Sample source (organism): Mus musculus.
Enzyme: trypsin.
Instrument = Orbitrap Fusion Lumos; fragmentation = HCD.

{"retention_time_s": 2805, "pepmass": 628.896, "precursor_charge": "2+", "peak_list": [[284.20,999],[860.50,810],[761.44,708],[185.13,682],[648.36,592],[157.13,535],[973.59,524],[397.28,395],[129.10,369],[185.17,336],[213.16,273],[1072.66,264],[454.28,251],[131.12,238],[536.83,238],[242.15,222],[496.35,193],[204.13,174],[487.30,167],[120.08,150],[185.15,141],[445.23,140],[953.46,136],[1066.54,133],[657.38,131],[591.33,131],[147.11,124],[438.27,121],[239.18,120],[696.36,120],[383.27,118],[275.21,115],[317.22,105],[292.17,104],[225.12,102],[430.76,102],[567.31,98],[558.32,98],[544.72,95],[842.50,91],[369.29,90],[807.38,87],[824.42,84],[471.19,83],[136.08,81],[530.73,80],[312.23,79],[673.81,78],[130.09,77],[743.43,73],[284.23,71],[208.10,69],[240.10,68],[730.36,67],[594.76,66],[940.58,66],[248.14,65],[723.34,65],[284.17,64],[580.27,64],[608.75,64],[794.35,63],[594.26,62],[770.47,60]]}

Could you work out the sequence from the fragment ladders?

Converting the precursor at m/z 628.896 (2+) to neutral mass gives 1255.777 Da.

y series, read from the C-terminus, beginning at water plus a proton (19.018):
y1 147.11: +128.09 = K
y2 204.13: +57.02 = G
y3 317.22: +113.09 = L/I
y4 454.28: +137.06 = H
y5 591.33: +137.05 = H
y6 648.36: +57.03 = G
y7 761.44: +113.08 = L/I
y8 860.50: +99.06 = V
y9 973.59: +113.09 = L/I
y10 1072.66: +99.07 = V
What is left from the last y ion to MH+: 184.12 = possibly A + L/I

Here is the b series, read from the N-terminus and starting from a proton (1.007):
b2 185.13: +184.12 = possibly A + L/I
b3 284.20: +99.07 = V
b4 397.28: +113.08 = L/I
b5 496.35: +99.07 = V
b? 940.58: +444.23 = a stretch of undetermined residues
The whole peptide (MH+ - H2O) lies 298.19 above the last b ion, matching a stretch of undetermined residues

The steps fix [184.12]VLVLGHHLGK, where a mass stands for residues that they leave open. Any L could be I.

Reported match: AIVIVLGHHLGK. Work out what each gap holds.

AI accounts for the 184.12 gap (calc. 184.121).
The peptide's calculated mass is 1255.776 Da.

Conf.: high, 99%
Ion assignments:
129.10  y1-H2O
130.09  y1-NH3
147.11  y1
157.13  a2
185.13  b2
185.17  IV-CO internal
204.13  y2
213.16  IV internal
284.20  b3
312.23  VIV internal
317.22  y3
369.29  a4
383.27  IVLG internal
397.28  b4
430.76  y8++
445.23  LGHH internal
454.28  y4
487.30  y9++
496.35  b5
536.83  y10++
591.33  y5
648.36  y6
761.44  y7
860.50  y8
940.58  b9
973.59  y9
1072.66  y10